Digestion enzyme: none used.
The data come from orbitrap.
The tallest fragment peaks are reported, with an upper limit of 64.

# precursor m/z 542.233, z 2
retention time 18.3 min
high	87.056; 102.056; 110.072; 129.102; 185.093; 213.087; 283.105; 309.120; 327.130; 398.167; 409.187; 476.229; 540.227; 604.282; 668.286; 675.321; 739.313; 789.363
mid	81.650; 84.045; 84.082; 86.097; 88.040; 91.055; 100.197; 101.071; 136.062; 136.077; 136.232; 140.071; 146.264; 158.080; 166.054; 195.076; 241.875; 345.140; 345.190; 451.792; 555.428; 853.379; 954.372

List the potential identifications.
ETNAQMSRM[+15.9949]
Conf.: very high, 99%

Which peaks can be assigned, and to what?
immonium E-18 84.045, immonium N 87.056, immonium Q 101.071, a1 102.056, y1 166.054, b2-18 213.087, b3-18 327.130, b3 345.140, y3-64 345.190, b4-18 398.167, y3 409.187, y4-64 476.229, y4 540.227, y5 668.286, y6-64 675.321, y6 739.313, y7-64 789.363

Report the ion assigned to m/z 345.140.
m/z 345.140 is identified as b3, representing the first 3 residues (ETN), charge 1+.